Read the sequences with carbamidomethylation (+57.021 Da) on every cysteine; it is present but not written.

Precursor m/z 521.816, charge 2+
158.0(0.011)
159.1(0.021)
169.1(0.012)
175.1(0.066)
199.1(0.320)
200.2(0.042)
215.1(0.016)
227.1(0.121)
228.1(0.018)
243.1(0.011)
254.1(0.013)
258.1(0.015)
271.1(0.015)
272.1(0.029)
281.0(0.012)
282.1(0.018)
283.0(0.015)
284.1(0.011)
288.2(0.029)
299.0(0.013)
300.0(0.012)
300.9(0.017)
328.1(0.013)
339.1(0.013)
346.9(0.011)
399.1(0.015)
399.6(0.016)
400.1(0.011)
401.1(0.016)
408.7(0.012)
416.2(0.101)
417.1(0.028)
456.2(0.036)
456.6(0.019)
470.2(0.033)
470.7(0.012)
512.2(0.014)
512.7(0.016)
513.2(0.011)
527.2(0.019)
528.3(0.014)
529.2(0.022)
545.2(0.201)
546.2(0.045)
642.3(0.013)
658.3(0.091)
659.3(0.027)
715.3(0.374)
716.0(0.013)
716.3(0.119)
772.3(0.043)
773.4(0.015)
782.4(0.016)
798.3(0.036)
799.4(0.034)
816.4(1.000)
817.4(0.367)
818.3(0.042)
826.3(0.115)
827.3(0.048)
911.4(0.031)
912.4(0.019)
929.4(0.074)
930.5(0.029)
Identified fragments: [(175.1, "y1 +R"), (288.2, "y2 +I"), (416.2, "y3 +Q"), (545.2, "y4 +E"), (658.3, "y5 +L"), (715.3, "y6 +G"), (816.4, "y7 +T"), (929.4, "y8 +L"), (227.1, "b2 +LL"), (798.3, "y7-H2O"), (911.4, "y8-H2O"), (199.1, "a2"), (470.2, "a5"), (417.1, "y3 M+1"), (546.2, "y4 M+1"), (659.3, "y5 M+1"), (817.4, "y7 M+1"), (930.5, "y8 M+1")]
First choice: LLTGLEQIR - very high
PTMs: none
Monoisotopic mass: 1041.6182 Da
Bonds covered: 8 of 8
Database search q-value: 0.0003
Protein: Argininosuccinate lyase (argH, Q118A3)
Taxon: Trichodesmium erythraeum

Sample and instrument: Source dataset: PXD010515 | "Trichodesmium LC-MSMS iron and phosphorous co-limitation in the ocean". Sample species: Trichodesmium erythraeum IMS101. The sample: strain: IMS101. The protease here was trypsin. The mass spectrometer used for acquisition was Orbitrap Fusion. The fragment scans are low resolution (about ±0.5 m/z).